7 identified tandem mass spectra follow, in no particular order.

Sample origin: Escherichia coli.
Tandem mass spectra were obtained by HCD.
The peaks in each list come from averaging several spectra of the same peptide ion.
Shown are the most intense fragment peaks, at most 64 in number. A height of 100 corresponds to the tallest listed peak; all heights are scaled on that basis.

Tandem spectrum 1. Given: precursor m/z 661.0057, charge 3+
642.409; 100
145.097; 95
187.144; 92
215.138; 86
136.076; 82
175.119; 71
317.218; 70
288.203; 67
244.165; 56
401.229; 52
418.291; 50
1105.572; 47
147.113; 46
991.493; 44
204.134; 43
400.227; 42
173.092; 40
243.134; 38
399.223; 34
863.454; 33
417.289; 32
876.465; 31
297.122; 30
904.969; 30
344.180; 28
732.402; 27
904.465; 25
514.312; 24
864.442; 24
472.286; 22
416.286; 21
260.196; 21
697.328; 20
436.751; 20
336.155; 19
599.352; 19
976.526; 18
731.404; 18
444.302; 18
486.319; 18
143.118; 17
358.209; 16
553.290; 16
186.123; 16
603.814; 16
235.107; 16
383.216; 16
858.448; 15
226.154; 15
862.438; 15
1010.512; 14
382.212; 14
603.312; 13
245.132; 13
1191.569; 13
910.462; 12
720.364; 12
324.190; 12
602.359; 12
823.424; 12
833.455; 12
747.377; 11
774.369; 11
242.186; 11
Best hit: TAYIDRIHTSYEN(deam)VLGK 0.90; TAYIDR(cit)IHTSYENVLGK 0.05
Localization is not certain.
PTMs: deamidation on N13
Cleavages seen: 10 of 16
Assignments (best match):
* 136.076 = Imm-Y
* 145.097 = a2
* 147.113 = y1
* 173.092 = b2
* 186.123 = y2-H2O
* 204.134 = y2
* 317.218 = y3
* 336.155 = b3
* 416.286 = y4
* 720.364 = b6
* 774.369 = b13-H2O(2+)
* 823.424 = y7
* 833.455 = b7
* 904.969 = y15(2+)
* 910.462 = y8

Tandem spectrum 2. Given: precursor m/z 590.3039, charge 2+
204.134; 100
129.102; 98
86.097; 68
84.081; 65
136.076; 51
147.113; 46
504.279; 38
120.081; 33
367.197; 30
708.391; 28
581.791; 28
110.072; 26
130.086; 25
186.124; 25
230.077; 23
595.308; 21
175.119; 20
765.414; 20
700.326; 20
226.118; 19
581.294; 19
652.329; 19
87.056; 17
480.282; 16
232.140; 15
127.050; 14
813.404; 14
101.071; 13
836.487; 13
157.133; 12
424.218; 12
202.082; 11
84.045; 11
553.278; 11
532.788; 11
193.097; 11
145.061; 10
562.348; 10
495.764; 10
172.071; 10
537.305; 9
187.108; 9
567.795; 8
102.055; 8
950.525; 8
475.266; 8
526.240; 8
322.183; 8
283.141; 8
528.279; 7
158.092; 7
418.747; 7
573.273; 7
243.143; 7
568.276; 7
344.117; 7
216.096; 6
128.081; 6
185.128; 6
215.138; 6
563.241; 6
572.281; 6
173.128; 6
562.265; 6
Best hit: (cm)-NGNKLDLYGK 0.99
PTMs: carboxymethylation on the N-terminus
Cleavages seen: 9 of 9
Assignments:
* 84.081 = Imm-K-NH3
* 86.097 = Imm-L/I
* 87.056 = Imm-N
* 129.102 = y1-H2O
* 130.086 = y1-NH3
* 136.076 = Imm-Y
* 145.061 = a1
* 147.113 = y1
* 172.071 = int. GN
* 186.124 = y2-H2O
* 187.108 = y2-NH3
* 202.082 = a2
* 204.134 = y2
* 230.077 = b2
* 243.143 = int. NK
* 344.117 = b3
* 367.197 = y3
* 418.747 = y7(2+)
* 480.282 = y4
* 495.764 = y9-NH3(2+)
* 504.279 = y9(2+)
* 568.276 = b5-NH3
* 581.294 = p-H2O(2+)
* 581.791 = p-NH3(2+)
* 595.308 = y5
* 700.326 = b6
* 708.391 = y6
* 813.404 = b7
* 836.487 = y7
* 950.525 = y8

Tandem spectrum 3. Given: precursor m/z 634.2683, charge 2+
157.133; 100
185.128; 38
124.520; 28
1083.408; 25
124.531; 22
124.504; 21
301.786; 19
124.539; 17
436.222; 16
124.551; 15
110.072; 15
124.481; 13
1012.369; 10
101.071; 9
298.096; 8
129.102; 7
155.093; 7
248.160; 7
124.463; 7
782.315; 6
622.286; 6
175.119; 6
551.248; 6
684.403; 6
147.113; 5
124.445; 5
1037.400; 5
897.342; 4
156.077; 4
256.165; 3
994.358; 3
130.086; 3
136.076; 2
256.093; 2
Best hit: AIAS(fo)DC(cam)ADGMTK 0.99
PTMs: formylation on S4 and carbamidomethylation on C6
Cleavages seen: 9 of 11
Assignments:
* 129.102 = y1-H2O
* 130.086 = y1-NH3
* 147.113 = y1
* 157.133 = a2
* 185.128 = b2
* 248.160 = y2
* 256.165 = b3
* 436.222 = y4
* 551.248 = y5
* 622.286 = y6
* 782.315 = y7
* 897.342 = y8
* 994.358 = y9-H2O
* 1012.369 = y9
* 1083.408 = y10

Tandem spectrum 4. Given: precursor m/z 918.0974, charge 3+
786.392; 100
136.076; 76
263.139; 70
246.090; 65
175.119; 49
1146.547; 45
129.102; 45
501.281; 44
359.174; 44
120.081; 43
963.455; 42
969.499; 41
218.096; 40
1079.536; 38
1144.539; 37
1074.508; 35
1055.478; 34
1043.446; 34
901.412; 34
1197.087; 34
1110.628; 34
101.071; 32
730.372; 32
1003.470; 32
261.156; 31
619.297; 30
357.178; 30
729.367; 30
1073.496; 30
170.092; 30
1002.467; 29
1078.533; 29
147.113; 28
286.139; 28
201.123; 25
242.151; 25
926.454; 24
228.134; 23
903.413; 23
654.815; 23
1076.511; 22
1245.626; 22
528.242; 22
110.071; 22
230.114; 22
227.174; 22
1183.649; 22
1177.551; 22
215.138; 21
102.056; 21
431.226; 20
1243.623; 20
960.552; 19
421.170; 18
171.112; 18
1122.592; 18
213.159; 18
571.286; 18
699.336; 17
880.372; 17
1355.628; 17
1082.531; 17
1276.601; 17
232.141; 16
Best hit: DLGAWGDQDLVEYIDVGATYYFNK 0.90
PTMs: none
Cleavages seen: 7 of 23
Assignments:
* 101.071 = Imm-Q
* 102.056 = Imm-E
* 120.081 = Imm-F
* 129.102 = y1-H2O
* 136.076 = Imm-Y
* 147.113 = y1
* 201.123 = a2
* 261.156 = y2
* 286.139 = b3
* 357.178 = b4
* 571.286 = y4
* 963.455 = y8
* 1177.551 = y10

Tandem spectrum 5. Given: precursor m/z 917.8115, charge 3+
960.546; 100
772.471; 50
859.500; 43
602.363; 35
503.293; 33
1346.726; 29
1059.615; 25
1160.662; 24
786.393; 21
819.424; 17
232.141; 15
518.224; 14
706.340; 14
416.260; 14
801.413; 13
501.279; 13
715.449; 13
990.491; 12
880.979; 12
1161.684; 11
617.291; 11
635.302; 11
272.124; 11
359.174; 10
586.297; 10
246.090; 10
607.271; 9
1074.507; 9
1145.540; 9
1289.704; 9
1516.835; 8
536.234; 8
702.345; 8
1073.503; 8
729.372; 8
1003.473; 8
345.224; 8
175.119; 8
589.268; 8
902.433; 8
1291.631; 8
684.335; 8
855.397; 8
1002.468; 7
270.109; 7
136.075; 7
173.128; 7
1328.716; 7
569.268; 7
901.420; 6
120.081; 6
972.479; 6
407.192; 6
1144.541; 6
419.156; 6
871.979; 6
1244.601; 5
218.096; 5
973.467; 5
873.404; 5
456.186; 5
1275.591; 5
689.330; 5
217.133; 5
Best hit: VGDYTVAIGNPF(deam)GLGETVTSGIVSALGR 0.99
PTMs: deamidation on F12
Cleavages seen: 21 of 27
Assignments:
* 120.081 = Imm-F
* 136.075 = Imm-Y
* 175.119 = y1
* 232.141 = y2
* 272.124 = b3
* 345.224 = y3
* 416.260 = y4
* 503.293 = y5
* 518.224 = b5-H2O
* 536.234 = b5
* 602.363 = y6
* 617.291 = b6-H2O
* 635.302 = b6
* 706.340 = b7
* 715.449 = y7
* 772.471 = y8
* 801.413 = b8-H2O
* 819.424 = b8
* 859.500 = y9
* 960.546 = y10
* 972.479 = b10-H2O
* 973.467 = b10-NH3
* 990.491 = b10
* 1059.615 = y11
* 1160.662 = y12
* 1161.684 = y12 isotope
* 1275.591 = b13-NH3
* 1289.704 = y13
* 1328.716 = y14-H2O
* 1346.726 = y14
* 1516.835 = y16

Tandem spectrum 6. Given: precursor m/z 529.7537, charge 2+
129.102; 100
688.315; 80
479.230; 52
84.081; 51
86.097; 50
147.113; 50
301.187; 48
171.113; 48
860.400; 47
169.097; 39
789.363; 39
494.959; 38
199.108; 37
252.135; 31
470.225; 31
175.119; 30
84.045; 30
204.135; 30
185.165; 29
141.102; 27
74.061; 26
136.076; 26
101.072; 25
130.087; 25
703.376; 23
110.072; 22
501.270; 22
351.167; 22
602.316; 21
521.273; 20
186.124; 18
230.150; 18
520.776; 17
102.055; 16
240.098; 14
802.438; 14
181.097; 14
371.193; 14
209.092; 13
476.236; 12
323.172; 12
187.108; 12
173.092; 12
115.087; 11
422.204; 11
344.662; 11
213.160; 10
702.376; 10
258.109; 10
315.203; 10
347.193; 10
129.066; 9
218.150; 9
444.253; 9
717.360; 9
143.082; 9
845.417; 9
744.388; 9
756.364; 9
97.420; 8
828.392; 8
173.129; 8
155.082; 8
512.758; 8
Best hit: TPATPDQ(deam)AEK 0.99
PTMs: deamidation on Q7
Cleavages seen: 7 of 9
Assignments:
* 74.061 = a1
* 84.045 = Imm-E-H2O
* 84.081 = Imm-K-NH3
* 102.055 = Imm-E
* 129.102 = y1-H2O
* 130.087 = y1-NH3
* 147.113 = y1
* 171.113 = a2
* 181.097 = b2-H2O
* 199.108 = b2
* 252.135 = b3-H2O
* 344.662 = y6(2+)
* 347.193 = y3
* 371.193 = b4
* 470.225 = y9-H2O(2+)
* 476.236 = y4
* 479.230 = y9(2+)
* 688.315 = y6
* 789.363 = y7
* 860.400 = y8

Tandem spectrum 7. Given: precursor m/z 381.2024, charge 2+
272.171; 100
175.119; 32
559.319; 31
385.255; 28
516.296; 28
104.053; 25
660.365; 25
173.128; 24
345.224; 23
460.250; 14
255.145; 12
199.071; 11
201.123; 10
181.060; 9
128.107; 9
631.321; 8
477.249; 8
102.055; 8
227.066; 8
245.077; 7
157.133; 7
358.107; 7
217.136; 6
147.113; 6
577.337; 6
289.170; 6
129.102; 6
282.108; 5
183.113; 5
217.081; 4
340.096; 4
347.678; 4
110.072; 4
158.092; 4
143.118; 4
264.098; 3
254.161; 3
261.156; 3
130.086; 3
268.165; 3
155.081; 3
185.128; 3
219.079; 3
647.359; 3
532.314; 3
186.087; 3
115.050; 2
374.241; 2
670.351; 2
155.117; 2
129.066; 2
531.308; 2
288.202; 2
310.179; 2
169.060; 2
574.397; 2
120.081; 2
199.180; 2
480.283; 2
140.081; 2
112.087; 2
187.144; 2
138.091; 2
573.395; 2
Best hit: GGGLCLGGK 0.90
PTMs: none
Cleavages seen: 5 of 8
Assignments:
* 115.050 = b2
* 129.102 = y1-H2O
* 130.086 = y1-NH3
* 147.113 = y1
* 261.156 = y3
* 374.241 = y4
* 477.249 = y5
* 647.359 = y7